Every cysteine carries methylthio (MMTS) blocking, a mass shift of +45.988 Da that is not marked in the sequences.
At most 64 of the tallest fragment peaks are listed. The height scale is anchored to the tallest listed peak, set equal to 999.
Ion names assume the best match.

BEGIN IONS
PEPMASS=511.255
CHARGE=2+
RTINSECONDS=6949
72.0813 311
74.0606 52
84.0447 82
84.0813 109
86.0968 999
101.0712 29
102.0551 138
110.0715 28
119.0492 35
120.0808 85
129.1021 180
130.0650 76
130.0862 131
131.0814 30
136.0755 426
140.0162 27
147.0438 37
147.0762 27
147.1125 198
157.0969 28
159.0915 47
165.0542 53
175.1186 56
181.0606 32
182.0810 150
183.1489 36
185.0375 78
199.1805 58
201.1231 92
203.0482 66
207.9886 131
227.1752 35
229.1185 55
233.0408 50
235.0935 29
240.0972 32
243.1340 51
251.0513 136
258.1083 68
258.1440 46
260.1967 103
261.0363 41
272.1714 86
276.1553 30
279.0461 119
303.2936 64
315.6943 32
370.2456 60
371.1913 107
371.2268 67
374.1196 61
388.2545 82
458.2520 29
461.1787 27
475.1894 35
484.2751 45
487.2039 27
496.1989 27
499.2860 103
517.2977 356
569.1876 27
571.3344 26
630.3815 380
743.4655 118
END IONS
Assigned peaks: y1 at 147.11, y2 at 260.20, y3 at 388.25, y4 at 517.30, y5 at 630.38, y5++ at 315.69, y6 at 743.47, b2 at 279.05, y1-H2O at 129.10, y1-NH3 at 130.09, y3-H2O at 370.25, y3-NH3 at 371.23, y4-H2O at 499.29, b2-H2O at 261.04, b3-H2O at 374.12, b4-H2O at 487.20, a1 at 102.06, a2 at 251.05, int LL-CO at 199.18, int LL at 227.18, int EQ-H2O at 240.10, int LE at 243.13, int EQ at 258.11, int LEQ at 371.19, int LLEQ at 484.28, imm E-H2O at 84.04, imm K-NH3 at 84.08, imm L/I at 86.10, imm Q at 101.07
Top candidate: ECLLEQIK
Confidence: 99%
Modified residues: only the fixed ones | Elemental formula: C43H76N10O14S2 | Monoisotopic mass: 1020.4984 Da | Matched intensity: 62% | Cleavages seen: 6 of 7 | Precursor neutral mass: 1020.495 Da | Order not shown by the fragments: E1-C2

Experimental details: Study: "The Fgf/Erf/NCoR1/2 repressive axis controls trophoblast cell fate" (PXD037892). The specimen is from Mus musculus. Digestion of the proteins employed trypsin. Dissociation method: HCD.